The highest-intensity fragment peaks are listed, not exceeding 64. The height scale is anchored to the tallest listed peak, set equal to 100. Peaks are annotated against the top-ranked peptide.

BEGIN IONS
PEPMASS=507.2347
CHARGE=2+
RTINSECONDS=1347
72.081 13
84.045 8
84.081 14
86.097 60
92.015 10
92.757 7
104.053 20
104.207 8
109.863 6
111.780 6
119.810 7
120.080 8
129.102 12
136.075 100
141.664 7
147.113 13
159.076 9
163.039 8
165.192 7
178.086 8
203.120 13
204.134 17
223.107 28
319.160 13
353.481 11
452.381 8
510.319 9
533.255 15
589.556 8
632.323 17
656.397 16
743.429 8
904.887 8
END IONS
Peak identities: 147.113: y1+ +K | 204.134: y2+ +G | 319.160: y3+ +D | 533.255: y5+ +VD | 632.323: y6+ +V | 129.102: y1-H2O+ | 223.107: a2+ | 72.081: immonium V | 84.081: immonium K-NH3 | 104.053: immonium M | 136.075: immonium Y
Peptide: YSMVVDDGK - confident, 99%
Bonds covered: 5 of 8
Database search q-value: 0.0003
Precursor neutral mass: 1012.455 Da

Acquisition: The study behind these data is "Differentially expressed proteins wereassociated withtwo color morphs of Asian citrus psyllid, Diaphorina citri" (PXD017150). The biological material was derived from Diaphorina citri. Peptides were generated by digestion with trypsin. Instrument: Q Exactive.